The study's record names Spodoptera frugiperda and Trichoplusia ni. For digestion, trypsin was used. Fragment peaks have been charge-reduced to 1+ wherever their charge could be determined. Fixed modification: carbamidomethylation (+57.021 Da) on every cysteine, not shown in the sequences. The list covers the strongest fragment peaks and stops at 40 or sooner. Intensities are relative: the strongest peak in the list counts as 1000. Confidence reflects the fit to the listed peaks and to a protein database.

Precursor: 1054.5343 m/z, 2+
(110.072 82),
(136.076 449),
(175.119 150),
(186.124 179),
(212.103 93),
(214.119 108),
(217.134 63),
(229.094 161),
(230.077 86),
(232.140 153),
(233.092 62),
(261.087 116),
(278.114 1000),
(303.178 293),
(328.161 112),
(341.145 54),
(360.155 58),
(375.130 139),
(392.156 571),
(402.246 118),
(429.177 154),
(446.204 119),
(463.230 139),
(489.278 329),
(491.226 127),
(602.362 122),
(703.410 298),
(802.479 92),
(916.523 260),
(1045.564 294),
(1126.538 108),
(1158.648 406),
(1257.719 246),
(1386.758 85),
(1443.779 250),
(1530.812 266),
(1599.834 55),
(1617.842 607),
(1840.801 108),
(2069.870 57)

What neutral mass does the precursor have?
2107.054 Da, which is the difference m/z − 1.00728 multiplied by 2.

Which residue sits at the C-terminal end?
That is arginine (R).

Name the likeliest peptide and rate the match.
1. YNNVSSGEVLENVTLSVAGR	high, 99%

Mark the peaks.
[(175.12, "y1"), (232.14, "y2"), (303.18, "y3"), (402.25, "y4"), (489.28, "y5"), (602.36, "y6"), (703.41, "y7"), (802.48, "y8"), (916.52, "y9"), (1045.56, "y10"), (1158.65, "y11"), (1257.72, "y12"), (1386.76, "y13"), (1443.78, "y14"), (1530.81, "y15"), (1617.84, "y16"), (278.11, "b2"), (392.16, "b3"), (491.23, "b4"), (1599.83, "y16-18"), (261.09, "b2-17"), (375.13, "b3-17"), (463.23, "a4"), (186.12, "internal NV-28"), (214.12, "internal NV"), (229.09, "internal NN"), (328.16, "internal NNV"), (136.08, "Imm-Y")]

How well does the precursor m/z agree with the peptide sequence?
Theory gives m/z 1054.5346; the error is then -0.2 ppm.

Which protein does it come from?
Lysine--tRNA ligase (LOC118273186, A0A9R0DRR1, Spodoptera frugiperda), residues 114 to 133.

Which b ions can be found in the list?
b2, b3 and b4.